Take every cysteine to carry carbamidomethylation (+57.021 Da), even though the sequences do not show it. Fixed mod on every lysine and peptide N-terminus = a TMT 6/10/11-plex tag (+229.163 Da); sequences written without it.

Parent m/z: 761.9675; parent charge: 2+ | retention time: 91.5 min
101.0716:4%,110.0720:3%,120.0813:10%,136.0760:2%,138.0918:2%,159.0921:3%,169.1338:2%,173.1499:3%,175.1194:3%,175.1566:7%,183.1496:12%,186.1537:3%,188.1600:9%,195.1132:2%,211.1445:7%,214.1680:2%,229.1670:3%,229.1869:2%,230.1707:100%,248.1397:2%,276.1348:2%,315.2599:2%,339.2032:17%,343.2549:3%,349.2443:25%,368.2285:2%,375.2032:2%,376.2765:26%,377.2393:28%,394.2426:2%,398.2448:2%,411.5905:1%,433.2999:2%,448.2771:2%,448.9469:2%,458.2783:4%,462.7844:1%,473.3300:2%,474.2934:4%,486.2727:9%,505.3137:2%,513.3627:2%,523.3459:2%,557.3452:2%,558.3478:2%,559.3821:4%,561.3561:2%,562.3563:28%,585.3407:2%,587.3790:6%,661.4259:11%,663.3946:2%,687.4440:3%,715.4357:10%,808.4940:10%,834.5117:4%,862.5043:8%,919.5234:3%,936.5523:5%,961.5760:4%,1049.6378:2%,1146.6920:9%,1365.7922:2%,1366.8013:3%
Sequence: FPIQFVWK
Chance of being right: 0.99
Elemental formula: C72[13C]8H117N13[15N]2O14
Calculated monoisotopic mass: 1521.9114 Da
Precursor mass error: +6.0 ppm
Explained intensity: 81%
Source protein: Calpain-3 (Capn3, Q64691)
Observed mass: 1521.920 Da
Assigned peaks: imm. Q = 101.07, imm. F = 120.08, imm. W = 159.09, PI-CO internal = 183.15, PI internal = 211.14, tag ion = 230.17, QF-CO internal = 248.14, QF internal = 276.13, PIQ internal = 339.20, a1 = 349.24, QFV internal = 375.20, y1 = 376.28, b1 = 377.24, b2 = 474.29, PIQF internal = 486.27, a3 = 559.38, y2 = 562.36, PIQFV internal = 585.34, b3 = 587.38, y3 = 661.43, a4 = 687.44, b4 = 715.44, y4 = 808.49, a5 = 834.51, b5 = 862.50, y5-NH3 = 919.52, y5 = 936.55, b6 = 961.58, y6 = 1049.64, y7 = 1146.69

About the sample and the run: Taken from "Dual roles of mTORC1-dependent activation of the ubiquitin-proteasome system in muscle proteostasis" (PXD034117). The biological source of the sample is Mus musculus. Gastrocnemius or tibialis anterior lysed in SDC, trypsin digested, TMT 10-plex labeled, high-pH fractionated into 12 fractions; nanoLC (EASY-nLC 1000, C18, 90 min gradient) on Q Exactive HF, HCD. Proteolysis was carried out with trypsin. Acquisition instrument: Q Exactive HF.